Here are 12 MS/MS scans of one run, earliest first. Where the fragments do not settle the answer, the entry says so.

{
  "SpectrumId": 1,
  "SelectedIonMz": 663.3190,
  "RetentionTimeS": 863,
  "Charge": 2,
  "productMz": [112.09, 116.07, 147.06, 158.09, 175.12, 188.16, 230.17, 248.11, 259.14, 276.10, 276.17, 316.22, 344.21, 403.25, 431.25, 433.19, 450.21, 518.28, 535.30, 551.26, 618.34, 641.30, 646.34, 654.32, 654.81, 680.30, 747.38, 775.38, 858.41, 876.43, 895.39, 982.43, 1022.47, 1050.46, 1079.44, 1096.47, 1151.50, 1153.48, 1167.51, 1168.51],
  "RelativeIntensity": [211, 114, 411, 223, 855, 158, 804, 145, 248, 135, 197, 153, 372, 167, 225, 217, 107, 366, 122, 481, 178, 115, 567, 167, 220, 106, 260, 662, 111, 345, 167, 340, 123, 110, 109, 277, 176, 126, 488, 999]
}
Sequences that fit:
1. [+229.1629]-NSSQETC[+71.0371]TR, 90%
Annotated peaks: imm R-NH3 112.09, y1-NH3 158.09, y1 175.12, intact tag 230.17, TC[+71.0371]-CO internal 248.11, y2-NH3 259.14, TC[+71.0371] internal 276.10, y2 276.17, a1 316.22, b1 344.21, a2 403.25, b2 431.25, y3-NH3 433.19, y3 450.21, b3 518.28, y4 551.26, a4 618.34, b4 646.34, precursor-H2O++ 654.32, precursor-NH3++ 654.81, y5 680.30, a5 747.38, b5 775.38, b6-H2O 858.41, b6 876.43, y7 895.39, y8 982.43, b7 1050.46

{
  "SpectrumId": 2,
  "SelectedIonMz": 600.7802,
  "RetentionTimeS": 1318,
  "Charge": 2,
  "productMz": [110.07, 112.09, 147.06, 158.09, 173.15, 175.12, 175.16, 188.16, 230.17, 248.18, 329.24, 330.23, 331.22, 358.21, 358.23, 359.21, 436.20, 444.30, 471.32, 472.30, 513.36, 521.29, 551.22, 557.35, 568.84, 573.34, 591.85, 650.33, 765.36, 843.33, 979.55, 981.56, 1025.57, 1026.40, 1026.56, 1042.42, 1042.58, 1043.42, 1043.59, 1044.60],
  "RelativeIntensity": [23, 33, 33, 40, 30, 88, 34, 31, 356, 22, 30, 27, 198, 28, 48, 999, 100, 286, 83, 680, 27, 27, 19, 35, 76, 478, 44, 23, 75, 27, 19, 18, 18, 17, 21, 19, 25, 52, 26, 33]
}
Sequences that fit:
1. [+229.1629]-QYEDSC[+71.0371]R, 90%
Annotated peaks: imm R-NH3 112.09, y1-NH3 158.09, y1 175.12, intact tag 230.17, a1 330.23, y3 436.20, b2 521.29, y4 551.22, b3 650.33, b4 765.36, y6 843.33

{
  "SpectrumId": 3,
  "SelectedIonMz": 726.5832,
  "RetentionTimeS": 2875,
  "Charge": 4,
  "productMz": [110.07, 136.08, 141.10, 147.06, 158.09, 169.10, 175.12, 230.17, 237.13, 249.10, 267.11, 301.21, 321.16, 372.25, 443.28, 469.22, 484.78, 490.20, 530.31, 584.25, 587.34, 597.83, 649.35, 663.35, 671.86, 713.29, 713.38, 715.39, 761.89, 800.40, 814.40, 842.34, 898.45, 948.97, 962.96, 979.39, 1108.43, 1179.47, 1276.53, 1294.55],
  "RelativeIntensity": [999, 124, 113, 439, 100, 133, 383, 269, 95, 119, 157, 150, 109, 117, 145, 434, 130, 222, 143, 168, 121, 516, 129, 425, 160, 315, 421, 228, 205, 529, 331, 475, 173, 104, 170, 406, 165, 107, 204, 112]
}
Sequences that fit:
1. [+229.1629]-AAASGQPRPEMQC[+71.0371]PAEHEEDMYR, 90%
Annotated peaks: imm H 110.07, imm Y 136.08, PA-CO internal 141.10, y1-NH3 158.09, PA internal 169.10, y1 175.12, intact tag 230.17, EH-H2O internal 249.10, EH internal 267.11, b1 301.21, y2-NH3 321.16, b2 372.25, b3 443.28, y3 469.22, b8++ 484.78, y7++ 490.20, b4 530.31, y4 584.25, b5 587.34, b10++ 597.83, b11++ 663.35, y5 713.29, b6 715.39, b13++ 814.40, y6 842.34, b15++ 898.45, b16++ 962.96, y7 979.39, y8 1108.43, y9 1179.47, y10 1276.53

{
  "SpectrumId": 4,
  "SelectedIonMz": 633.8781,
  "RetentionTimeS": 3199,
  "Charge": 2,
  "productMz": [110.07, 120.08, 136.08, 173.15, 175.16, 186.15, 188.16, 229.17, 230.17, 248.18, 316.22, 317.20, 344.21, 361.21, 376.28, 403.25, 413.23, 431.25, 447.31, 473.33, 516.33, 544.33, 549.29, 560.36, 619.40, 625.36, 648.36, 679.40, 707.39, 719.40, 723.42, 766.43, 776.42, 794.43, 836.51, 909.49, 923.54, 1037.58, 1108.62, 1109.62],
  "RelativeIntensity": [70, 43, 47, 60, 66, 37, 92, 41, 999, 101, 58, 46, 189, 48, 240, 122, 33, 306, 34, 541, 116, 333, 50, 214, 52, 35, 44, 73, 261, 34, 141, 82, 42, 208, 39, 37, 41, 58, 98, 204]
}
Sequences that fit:
1. [TMT6plex]-MTSVATAK[TMT6plex], 85%
2. [TMT6plex]-GITM[Oxidation]ATAK[TMT6plex], 5%
Annotated peaks for the leading candidate: intact tag 230.17, b1 361.21, y1 376.28, y6++ 403.25, y2 447.31, b3 549.29, y4 619.40, precursor-NH3++ 625.36, b4 648.36, b5 719.40

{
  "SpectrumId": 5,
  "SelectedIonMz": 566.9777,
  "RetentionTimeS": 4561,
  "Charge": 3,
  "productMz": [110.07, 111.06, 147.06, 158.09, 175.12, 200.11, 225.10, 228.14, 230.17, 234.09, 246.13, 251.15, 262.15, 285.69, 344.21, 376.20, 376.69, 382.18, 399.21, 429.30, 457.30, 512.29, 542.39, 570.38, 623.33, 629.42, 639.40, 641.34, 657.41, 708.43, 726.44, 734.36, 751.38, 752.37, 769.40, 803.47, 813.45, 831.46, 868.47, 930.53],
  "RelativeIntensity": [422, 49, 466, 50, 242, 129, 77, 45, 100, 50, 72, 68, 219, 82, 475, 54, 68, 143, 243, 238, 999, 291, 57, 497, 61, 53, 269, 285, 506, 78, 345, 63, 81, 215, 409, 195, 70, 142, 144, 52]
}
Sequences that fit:
1. [+229.1629]-NLLSC[+71.0371]VQEIHSR, 90%
Annotated peaks: imm H 110.07, y1-NH3 158.09, y1 175.12, y3++ 200.11, HS internal 225.10, VQ internal 228.14, intact tag 230.17, IH internal 251.15, y2 262.15, b1 344.21, y6-H2O++ 376.20, y6-NH3++ 376.69, y3-NH3 382.18, y3 399.21, a2 429.30, b2 457.30, y4 512.29, a3 542.39, b3 570.38, y5-H2O 623.33, a4 629.42, b4-H2O 639.40, y5 641.34, b4 657.41, y6-H2O 751.38, y6-NH3 752.37, y6 769.40, a5 803.47, b5-H2O 813.45, b5 831.46, y7 868.47, b6 930.53

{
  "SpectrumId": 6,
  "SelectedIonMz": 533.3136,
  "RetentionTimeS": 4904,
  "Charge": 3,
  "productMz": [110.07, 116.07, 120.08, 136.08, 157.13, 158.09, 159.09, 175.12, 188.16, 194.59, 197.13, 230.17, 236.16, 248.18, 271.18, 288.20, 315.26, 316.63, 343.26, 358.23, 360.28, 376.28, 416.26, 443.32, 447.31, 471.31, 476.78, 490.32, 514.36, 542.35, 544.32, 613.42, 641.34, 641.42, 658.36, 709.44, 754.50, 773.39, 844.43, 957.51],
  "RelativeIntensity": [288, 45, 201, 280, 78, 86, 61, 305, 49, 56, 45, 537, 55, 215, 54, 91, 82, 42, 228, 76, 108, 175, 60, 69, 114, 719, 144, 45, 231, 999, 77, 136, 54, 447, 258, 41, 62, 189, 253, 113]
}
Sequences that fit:
1. [TMT6plex]-LQAVLADNQQLR, 99%
Annotated peaks: y1-NH3 158.09, y1 175.12, intact tag 230.17, y2-NH3 271.18, y2 288.20, a1 315.26, b1 343.26, y3 416.26, a2 443.32, b2 471.31, a3 514.36, b3 542.35, y4 544.32, a4 613.42, y5-NH3 641.34, b4 641.42, y5 658.36, b5 754.50, y6 773.39, y7 844.43, y8 957.51

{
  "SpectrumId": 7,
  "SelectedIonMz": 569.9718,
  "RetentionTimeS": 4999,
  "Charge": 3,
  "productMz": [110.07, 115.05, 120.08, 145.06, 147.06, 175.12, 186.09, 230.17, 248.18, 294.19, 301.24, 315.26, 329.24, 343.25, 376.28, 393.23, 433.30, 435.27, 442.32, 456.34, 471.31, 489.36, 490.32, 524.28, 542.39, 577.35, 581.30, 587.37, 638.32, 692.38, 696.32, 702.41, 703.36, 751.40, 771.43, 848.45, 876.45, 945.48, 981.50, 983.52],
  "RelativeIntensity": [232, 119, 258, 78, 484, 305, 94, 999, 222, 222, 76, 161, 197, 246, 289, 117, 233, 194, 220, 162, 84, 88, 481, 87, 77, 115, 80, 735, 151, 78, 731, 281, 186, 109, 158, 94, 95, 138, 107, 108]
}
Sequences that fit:
1. [+229.1629]-ILDMC[+71.0371]C[+71.0371]APGGK[+229.1629], 90%
Annotated peaks: intact tag 230.17, y4++ 294.19, a1 315.26, b1 343.25, y1 376.28, y2 433.30, b2 456.34, y3 490.32, y4 587.37, b4 702.41, a5 848.45, b5 876.45

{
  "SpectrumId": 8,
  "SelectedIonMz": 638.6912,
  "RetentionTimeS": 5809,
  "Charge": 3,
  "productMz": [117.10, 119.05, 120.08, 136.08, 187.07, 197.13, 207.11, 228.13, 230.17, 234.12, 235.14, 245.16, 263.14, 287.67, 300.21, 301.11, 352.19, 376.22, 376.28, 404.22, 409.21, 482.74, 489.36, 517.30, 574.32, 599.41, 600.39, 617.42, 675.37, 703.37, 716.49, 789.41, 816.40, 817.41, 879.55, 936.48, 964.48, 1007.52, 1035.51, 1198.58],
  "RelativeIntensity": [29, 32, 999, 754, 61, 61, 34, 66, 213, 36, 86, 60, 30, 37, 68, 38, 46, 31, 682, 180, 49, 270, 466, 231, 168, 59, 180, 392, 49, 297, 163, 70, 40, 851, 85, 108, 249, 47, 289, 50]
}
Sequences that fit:
1. [+229.1629]-C[+71.0371]IGENFAYVQIK[+229.1629], 90%
Annotated peaks: imm F 120.08, imm Y 136.08, GE internal 187.07, VQ internal 228.13, intact tag 230.17, YV-CO internal 235.14, YV internal 263.14, GEN internal 301.11, a1 376.22, y1 376.28, b1 404.22, y2 489.36, b2 517.30, b3 574.32, y3-H2O 599.41, y3-NH3 600.39, y3 617.42, a4 675.37, b4 703.37, y4 716.49, a5 789.41, b5 817.41, y5 879.55, a6 936.48, b6 964.48, a7 1007.52, b7 1035.51, b8 1198.58

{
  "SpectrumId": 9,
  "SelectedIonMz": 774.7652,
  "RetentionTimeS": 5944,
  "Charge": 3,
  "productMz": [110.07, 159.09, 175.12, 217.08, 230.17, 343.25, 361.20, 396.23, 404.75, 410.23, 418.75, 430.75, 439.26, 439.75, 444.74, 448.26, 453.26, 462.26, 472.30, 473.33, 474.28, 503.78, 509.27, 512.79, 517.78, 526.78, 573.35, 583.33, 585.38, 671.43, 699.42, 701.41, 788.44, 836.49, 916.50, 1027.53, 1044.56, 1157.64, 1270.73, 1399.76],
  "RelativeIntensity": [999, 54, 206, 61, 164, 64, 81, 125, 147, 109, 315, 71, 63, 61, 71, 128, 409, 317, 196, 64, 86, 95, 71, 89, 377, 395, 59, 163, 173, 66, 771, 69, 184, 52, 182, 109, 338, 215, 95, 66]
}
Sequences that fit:
1. [TMT6plex]-LELNHSELIQQSQVLWR, 99%
Annotated peaks: imm H 110.07, imm W 159.09, y1 175.12, SE internal 217.08, intact tag 230.17, b1 343.25, y2 361.20, b5-NH3++ 410.23, b5++ 418.75, b6-H2O++ 453.26, b6++ 462.26, b2 472.30, y3 474.28, b7-H2O++ 517.78, b7++ 526.78, y4 573.35, b8++ 583.33, b3 585.38, a4 671.43, b4 699.42, y5 701.41, y6 788.44, b5 836.49, y7 916.50, y8-NH3 1027.53, y8 1044.56, y9 1157.64, y10 1270.73, y11 1399.76

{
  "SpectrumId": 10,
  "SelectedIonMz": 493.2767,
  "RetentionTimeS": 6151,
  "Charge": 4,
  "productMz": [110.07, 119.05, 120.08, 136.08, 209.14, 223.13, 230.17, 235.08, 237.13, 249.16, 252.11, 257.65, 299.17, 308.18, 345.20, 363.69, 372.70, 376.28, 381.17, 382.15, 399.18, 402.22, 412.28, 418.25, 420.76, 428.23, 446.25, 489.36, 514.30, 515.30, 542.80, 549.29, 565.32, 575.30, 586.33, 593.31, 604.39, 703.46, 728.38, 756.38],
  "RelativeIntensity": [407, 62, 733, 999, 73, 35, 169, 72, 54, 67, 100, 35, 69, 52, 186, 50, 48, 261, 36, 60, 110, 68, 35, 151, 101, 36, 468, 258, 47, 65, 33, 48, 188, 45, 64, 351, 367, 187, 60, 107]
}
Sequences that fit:
1. [TMT6plex]-DTFYIFNHVDIK[TMT6plex], 99%
Annotated peaks: imm H 110.07, imm F 120.08, imm Y 136.08, HV-CO internal 209.14, intact tag 230.17, HV internal 237.13, NH internal 252.11, b1 345.20, y1 376.28, FNH internal 399.18, a2 418.25, y5++ 420.76, b2-H2O 428.23, b2 446.25, y2 489.36, y7-NH3++ 542.80, a3 565.32, b3-H2O 575.30, b3 593.31, y3 604.39, y4 703.46, a4 728.38, b4 756.38

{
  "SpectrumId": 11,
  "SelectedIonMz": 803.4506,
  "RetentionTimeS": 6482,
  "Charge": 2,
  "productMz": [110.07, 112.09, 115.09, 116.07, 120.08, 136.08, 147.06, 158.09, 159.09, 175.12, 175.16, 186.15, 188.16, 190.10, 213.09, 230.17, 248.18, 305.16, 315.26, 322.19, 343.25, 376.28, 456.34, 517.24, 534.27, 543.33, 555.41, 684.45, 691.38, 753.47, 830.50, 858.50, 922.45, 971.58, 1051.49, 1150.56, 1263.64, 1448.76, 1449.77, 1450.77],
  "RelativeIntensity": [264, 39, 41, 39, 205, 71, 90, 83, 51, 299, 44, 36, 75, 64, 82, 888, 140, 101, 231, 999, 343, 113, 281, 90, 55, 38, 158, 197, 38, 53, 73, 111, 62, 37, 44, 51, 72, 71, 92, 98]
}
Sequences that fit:
1. [+229.1629]-ILVEC[+71.0371]LTPDFR, 90%
Annotated peaks: imm R-NH3 112.09, imm F 120.08, y1-NH3 158.09, y1 175.12, PD internal 213.09, intact tag 230.17, y2-NH3 305.16, a1 315.26, y2 322.19, b1 343.25, b2 456.34, y4-NH3 517.24, y4 534.27, b3 555.41, b4 684.45, a5 830.50, b5 858.50, y7 922.45, b6 971.58, y8 1051.49, y9 1150.56, y10 1263.64

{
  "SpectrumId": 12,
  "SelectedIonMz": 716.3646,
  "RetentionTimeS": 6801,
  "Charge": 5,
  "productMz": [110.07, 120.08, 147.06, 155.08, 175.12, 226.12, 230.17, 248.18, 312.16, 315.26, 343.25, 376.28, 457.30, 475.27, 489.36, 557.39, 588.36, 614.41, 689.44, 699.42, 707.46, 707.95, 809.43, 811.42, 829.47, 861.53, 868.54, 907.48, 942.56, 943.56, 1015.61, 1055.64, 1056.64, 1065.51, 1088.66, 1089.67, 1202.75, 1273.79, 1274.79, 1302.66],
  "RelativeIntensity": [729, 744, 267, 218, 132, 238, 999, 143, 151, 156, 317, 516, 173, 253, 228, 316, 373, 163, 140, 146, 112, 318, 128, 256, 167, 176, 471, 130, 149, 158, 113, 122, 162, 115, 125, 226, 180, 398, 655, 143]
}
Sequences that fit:
1. [+229.1629]-SGTIC[+71.0371]SSELPGAFEAAGFHLNEHLYNMIIR, 60%
Annotated peaks: imm H 110.07, imm F 120.08, y1 175.12, PGA internal 226.12, intact tag 230.17, b3 475.27, b4 588.36, y6 809.43, b8 1065.51, y10 1302.66

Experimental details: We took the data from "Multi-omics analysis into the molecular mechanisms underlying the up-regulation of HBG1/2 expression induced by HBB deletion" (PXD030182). Sample from Homo sapiens. Recorded for this sample: strain: HUDEP2; material: cells; mixed conditions: wild type and HBB knockout. Peptides were generated by digestion with trypsin. Spectra were acquired by HCD fragmentation; the instrument was LTQ Orbitrap.